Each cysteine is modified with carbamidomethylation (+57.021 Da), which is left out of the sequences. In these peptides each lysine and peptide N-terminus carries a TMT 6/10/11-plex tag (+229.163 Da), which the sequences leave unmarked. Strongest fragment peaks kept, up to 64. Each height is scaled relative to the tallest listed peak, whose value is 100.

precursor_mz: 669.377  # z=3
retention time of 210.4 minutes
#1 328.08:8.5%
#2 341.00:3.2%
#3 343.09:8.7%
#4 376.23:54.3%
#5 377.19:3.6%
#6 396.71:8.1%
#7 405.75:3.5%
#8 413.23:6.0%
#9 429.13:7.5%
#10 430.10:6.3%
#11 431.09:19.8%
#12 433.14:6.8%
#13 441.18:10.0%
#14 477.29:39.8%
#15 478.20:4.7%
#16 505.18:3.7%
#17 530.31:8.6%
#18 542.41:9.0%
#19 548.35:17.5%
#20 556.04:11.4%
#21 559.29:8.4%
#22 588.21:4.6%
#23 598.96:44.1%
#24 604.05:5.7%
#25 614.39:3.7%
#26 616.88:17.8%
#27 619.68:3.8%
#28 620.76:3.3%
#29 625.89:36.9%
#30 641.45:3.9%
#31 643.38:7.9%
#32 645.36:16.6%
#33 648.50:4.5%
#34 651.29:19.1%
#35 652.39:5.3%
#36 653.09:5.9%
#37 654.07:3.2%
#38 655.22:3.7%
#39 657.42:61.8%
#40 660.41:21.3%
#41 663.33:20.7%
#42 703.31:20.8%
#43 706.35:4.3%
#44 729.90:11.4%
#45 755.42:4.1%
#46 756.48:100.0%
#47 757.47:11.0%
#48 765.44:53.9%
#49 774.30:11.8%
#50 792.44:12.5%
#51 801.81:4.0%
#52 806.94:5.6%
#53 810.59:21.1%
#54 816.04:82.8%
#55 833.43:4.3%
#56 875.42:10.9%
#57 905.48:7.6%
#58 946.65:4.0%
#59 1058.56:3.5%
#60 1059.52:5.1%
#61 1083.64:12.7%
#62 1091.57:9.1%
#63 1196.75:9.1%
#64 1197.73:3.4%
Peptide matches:
1) QATLIPDDIFDATK, confident
Modified residues: only the fixed ones
Molecular formula: C85[13C]8H150N18[15N]2O28
Share of listed intensity explained: 65%
Bonds covered: 10 of 13
From protein: Leucine rich repeat containing 40 (Lrrc40, A0A8I6GL58)
Protein's organism: Rattus norvegicus
Measured neutral mass: 2005.109 Da
Order not fixed by the main ion series: Q1-A2, P6-D8
Peak labels: 756.48 is b5, 816.04 is b13++, 376.23 is y1, 765.44 is b12++, 598.96 is b9++, 477.29 is y2, 625.89 is y9++, 810.59 is y5, 663.33 is y4, 616.88 is y9-H2O++, 548.35 is y3, 645.36 is y4-H2O, 1083.64 is b8, 792.44 is y5-H2O, 729.90 is b11++ or y11-H2O++, 757.47 is b5 13C, 1196.75 is b9, 542.41 is b8++, 530.31 is b3, 643.38 is b4, 905.48 is y6-H2O, 429.13 is b2, 806.94 is b13-H2O++, 478.20 is y2 13C, 377.19 is y1 13C, 405.75 is y5++, 1197.73 is b9 13C

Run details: Organism: Rattus norvegicus. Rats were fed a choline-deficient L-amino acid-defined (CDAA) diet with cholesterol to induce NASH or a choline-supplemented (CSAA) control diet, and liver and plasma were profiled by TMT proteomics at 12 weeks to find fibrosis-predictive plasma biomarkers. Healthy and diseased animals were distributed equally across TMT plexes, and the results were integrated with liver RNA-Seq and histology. Recorded for this sample: strain: Han Wistar (RjHan:WI); time: 12 weeks on diet; diet: CDAA and CSAA animals mixed in one TMT plex. Digestion of the proteins employed trypsin. Measured on Orbitrap Fusion Lumos (CID). Fragments were measured at unit resolution, so match them within 0.5 m/z.